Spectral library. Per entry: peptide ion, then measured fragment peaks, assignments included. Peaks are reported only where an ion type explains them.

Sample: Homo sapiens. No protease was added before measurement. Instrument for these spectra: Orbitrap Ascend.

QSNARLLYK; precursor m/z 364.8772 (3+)
(129.102) 71.58 y1-H2O
(130.086) 33.47 y1-NH3
(136.076) 100.00 immonium Y
(147.113) 25.15 y1
(310.176) 28.22 y2
(313.114) 8.22 b3-NH3
(326.680) 13.13 b6-H2O++
(423.259) 5.89 y3
(430.752) 8.90 y7-NH3++
(482.782) 8.60 y8++
(539.267) 19.42 b5-H2O
(540.253) 25.44 b5-NH3
(653.337) 12.60 b6-NH3
(692.445) 15.53 y5
(763.482) 19.06 y6
(765.436) 56.02 b7-H2O
(766.421) 18.60 b7-NH3
(877.527) 22.93 y7
(929.481) 6.90 b8-NH3
(946.511) 18.21 b8
Posterior probability: 99%

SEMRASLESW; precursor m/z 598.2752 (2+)
(159.092) 16.16 immonium W
(189.087) 11.45 a2
(205.097) 26.73 y1
(217.082) 6.00 b2
(292.129) 46.48 y2
(504.226) 5.28 b4
(589.269) 4.82 prec-H2O++
(634.299) 5.78 a6
(662.295) 7.23 b6
(747.379) 11.08 a7
(775.380) 32.98 b7
(876.427) 13.06 a8
(904.420) 100.00 b8
(963.462) 9.24 a9
(973.445) 23.58 b9-H2O
(979.464) 7.57 y8
(991.452) 70.07 b9
Posterior probability: 99%

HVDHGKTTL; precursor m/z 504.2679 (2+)
(110.071) 19.44 immonium H
(209.140) 19.59 a2
(233.151) 5.78 y2
(237.135) 19.17 b2
(310.115) 2.89 int(DHG)
(323.184) 2.54 int(HGK)
(334.152) 3.73 b3-H2O
(337.672) 9.45 b6++
(352.162) 7.46 b3
(379.193) 5.46 b7-H2O++
(429.716) 7.67 b8-H2O++
(489.224) 3.31 b4
(519.314) 4.47 y5
(546.245) 5.85 b5
(656.374) 11.08 y6
(674.339) 12.43 b6
(771.401) 23.57 y7
(775.388) 13.65 b7
(870.471) 6.02 y8
(876.434) 26.68 b8
(1007.526) 100.00 prec
Posterior probability: 99%

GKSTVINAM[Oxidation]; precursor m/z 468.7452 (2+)
(166.054) 100.00 y1
(173.092) 29.88 y2-CH4SO
(186.124) 23.43 b2
(237.091) 85.70 y2
(299.171) 4.31 int(INA)
(334.108) 10.81 y3-NH3
(351.134) 16.97 y3
(356.193) 5.53 b4-H2O
(445.278) 5.84 a5
(447.191) 10.40 y4-NH3
(455.262) 9.71 b5-H2O
(464.218) 10.41 y4
(473.273) 13.28 b5
(568.347) 6.98 b6-H2O
(586.358) 10.94 b6
(687.369) 4.23 y7-CH4SO
Posterior probability: 99%

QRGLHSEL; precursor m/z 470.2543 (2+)
(110.070) 10.88 immonium H
(132.102) 2.38 y1
(189.087) 10.30 int(SE-CO)
(199.072) 2.46 int(SE-H2O)
(217.082) 15.43 int(SE)
(225.099) 1.66 int(HS)
(243.134) 12.87 y2-H2O
(285.167) 2.15 b2
(287.665) 2.23 b5-H2O++
(342.190) 2.32 b3
(348.177) 2.81 y3
(427.278) 7.49 a4
(438.246) 2.13 b4-NH3
(455.273) 18.41 b4
(467.226) 2.34 y4-H2O
(485.236) 4.87 y4
(564.337) 34.74 a5
(574.321) 2.03 b5-H2O
(575.306) 8.87 b5-NH3
(592.333) 73.49 b5
(651.368) 10.13 a6
(661.356) 30.10 b6-H2O
(679.365) 54.05 b6
(780.412) 15.70 a7
(790.397) 51.42 b7-H2O
(808.410) 70.65 b7
(939.502) 100.00 prec
Posterior probability: 99%